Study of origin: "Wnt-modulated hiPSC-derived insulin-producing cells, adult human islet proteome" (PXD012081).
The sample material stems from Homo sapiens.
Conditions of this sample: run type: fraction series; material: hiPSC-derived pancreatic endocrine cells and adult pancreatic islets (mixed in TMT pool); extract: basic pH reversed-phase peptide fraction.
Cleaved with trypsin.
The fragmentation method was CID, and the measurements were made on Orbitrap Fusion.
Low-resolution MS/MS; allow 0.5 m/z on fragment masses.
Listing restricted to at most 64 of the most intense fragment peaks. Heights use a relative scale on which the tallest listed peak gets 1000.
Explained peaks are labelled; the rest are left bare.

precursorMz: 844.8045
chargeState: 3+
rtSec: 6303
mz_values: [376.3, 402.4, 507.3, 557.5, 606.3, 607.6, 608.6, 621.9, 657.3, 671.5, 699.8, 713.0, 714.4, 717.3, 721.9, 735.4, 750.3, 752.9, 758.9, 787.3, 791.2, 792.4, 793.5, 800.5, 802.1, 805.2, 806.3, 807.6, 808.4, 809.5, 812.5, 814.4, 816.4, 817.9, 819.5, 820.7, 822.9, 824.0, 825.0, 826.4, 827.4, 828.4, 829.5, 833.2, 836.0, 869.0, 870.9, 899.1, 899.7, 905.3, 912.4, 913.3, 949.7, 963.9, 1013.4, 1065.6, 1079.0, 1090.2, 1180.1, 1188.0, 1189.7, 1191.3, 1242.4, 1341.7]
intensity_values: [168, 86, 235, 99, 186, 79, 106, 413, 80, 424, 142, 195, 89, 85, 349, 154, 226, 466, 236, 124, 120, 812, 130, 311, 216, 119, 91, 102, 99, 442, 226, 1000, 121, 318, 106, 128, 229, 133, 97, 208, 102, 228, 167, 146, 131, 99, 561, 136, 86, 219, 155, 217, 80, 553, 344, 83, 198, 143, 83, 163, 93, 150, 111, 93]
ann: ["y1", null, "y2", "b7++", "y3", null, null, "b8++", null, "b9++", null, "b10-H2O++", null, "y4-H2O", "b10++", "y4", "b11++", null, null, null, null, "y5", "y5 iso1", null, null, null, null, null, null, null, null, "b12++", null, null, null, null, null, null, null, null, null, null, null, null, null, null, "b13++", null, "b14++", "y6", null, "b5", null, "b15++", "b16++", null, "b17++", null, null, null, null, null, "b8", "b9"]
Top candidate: (tmt)-GDK(tmt)D(-h2o)GSLEVTGQLGEVMK(tmt)
Posterior probability: 0.50
Lower-ranked matches: (tmt)-GDK(tmt)DGS(-h2o)LEVTGQLGEVMK(tmt) (confidence 0.25); (tmt)-GD(-h2o)K(tmt)DGSLEVTGQLGEVMK(tmt) (confidence 0.10); something else (confidence 0.15)
Protein: Lon protease homolog, mitochondrial (LONP1, P36776) | Position in protein: 794-811 | Measured neutral mass: 2531.392 Da